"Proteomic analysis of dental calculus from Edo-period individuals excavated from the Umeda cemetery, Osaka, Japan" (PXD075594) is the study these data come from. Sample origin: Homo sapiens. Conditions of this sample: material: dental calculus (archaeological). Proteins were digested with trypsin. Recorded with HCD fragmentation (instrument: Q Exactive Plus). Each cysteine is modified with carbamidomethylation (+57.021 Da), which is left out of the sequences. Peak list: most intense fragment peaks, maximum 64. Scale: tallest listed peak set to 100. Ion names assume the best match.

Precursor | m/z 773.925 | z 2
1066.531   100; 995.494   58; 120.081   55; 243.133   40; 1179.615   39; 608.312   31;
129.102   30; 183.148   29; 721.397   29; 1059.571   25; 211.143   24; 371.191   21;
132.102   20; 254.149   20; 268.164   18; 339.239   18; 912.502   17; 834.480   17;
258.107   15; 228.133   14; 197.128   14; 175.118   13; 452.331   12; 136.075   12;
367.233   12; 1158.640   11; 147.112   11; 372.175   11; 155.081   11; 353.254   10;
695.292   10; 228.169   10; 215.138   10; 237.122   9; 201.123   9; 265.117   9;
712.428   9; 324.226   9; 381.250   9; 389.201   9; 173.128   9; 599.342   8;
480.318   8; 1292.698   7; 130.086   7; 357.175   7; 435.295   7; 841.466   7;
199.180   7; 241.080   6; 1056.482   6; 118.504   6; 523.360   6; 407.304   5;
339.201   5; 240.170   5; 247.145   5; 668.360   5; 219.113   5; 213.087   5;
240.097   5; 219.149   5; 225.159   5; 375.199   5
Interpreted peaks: 120.081 is immonium F, 132.102 is y1, 211.143 is b2-NH3, 228.169 is b2, 243.133 is y2-H2O, 339.201 is b3-H2O, 357.175 is internal-VQE, 371.191 is y3-H2O, 372.175 is y3-NH3, 375.199 is internal-FVQ, 389.201 is y3, 599.342 is b5, 712.428 is b6, 841.466 is b7, 912.502 is b8, 1059.571 is b9, 1158.640 is b10
Putative IDs:
- VKEEIIEAFVQEL: 0.99
Matched intensity: 29%; Bond coverage: 8 of 12; Protein: Vasodilator-stimulated phosphoprotein (VASP, P50552); Location: 362-374; Measured neutral mass: 1545.835 Da; Residues whose order the peaks leave open: V1-K2, E3-I5, Q11-E12